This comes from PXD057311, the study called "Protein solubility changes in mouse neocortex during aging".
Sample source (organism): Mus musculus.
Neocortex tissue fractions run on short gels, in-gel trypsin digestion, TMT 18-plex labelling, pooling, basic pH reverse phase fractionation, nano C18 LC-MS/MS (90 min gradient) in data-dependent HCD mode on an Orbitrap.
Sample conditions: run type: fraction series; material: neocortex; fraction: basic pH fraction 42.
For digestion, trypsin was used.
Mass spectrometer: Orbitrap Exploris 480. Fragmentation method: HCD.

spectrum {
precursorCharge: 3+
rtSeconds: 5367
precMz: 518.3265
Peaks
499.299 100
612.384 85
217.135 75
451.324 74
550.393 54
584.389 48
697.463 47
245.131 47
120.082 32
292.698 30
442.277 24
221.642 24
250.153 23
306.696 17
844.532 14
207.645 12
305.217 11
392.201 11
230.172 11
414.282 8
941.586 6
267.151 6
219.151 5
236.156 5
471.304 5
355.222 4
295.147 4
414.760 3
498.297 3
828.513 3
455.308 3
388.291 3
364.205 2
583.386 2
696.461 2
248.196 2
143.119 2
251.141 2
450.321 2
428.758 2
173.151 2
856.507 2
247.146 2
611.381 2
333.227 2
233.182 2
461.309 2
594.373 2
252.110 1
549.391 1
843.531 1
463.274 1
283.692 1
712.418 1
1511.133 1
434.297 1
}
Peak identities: 499.299 b2, 612.384 b3, 217.135 int(PF-CO), 451.324 y1, 550.393 y2, 584.389 a3, 697.463 y3, 245.131 int(PF), 120.082 imm F, 442.277 b1, 221.642 b1^2+, 250.153 b2^2+, 306.696 b3^2+, 844.532 y4, 305.217 tag ion, 392.201 int(PFF), 414.282 a1, 941.586 y5, 267.151 int(FF-CO), 219.151 int(FV-CO), 471.304 a2, 355.222 b4^2+, 295.147 int(FF), 828.513 a5, 428.758 b5^2+, 856.507 b5, 247.146 int(FV), 594.373 b3-H2O, 434.297 y1-NH3
ID: [+304.2071]-HGIPFFVK[+304.2071] [near certain]
PTMs: a TMTpro tag on the N-terminus and a TMTpro tag on K8 | Elemental formula: C64[13C]14H119N13[15N]4O15 | Calculated monoisotopic mass: 1551.9423 Da | Share of listed intensity explained: 88% | Backbone bonds with an ion: 7 of 7 | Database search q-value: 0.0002 | Observed mass: 1551.958 Da | Residues whose order the peaks leave open: none